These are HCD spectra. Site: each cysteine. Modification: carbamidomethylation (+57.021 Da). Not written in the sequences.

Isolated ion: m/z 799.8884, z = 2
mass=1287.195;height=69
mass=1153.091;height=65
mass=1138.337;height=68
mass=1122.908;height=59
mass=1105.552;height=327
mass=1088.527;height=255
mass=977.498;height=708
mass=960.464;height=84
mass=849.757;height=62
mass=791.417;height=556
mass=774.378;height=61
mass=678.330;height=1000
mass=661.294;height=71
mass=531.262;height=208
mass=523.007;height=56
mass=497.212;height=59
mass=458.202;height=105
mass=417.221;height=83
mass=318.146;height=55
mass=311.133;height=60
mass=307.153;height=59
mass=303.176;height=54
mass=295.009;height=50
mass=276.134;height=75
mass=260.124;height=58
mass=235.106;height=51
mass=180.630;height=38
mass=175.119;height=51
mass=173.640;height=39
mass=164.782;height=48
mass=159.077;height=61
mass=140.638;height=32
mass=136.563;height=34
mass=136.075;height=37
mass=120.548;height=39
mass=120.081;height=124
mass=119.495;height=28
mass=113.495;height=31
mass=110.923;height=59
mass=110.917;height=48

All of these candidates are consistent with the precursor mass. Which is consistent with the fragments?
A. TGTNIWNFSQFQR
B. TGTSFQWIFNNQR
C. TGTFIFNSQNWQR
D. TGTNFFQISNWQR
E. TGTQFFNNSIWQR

Option B: TGTSFQWIFNNQR. Matched ions (b and y): 4 for A, 10 for B, 4 for C, 4 for D and 4 for E.

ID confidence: 99%
Fragment assignments: {"F immonium": 120.081, "b2": 159.077, "y1": 175.119, "internal-SF": 235.106, "b3": 260.124, "internal-FQ": 276.134, "y2": 303.176, "y3": 417.221, "y4": 531.262, "y5": 678.330, "y6": 791.417, "y7-NH3": 960.464, "y7": 977.498, "y8-NH3": 1088.527, "y8": 1105.552}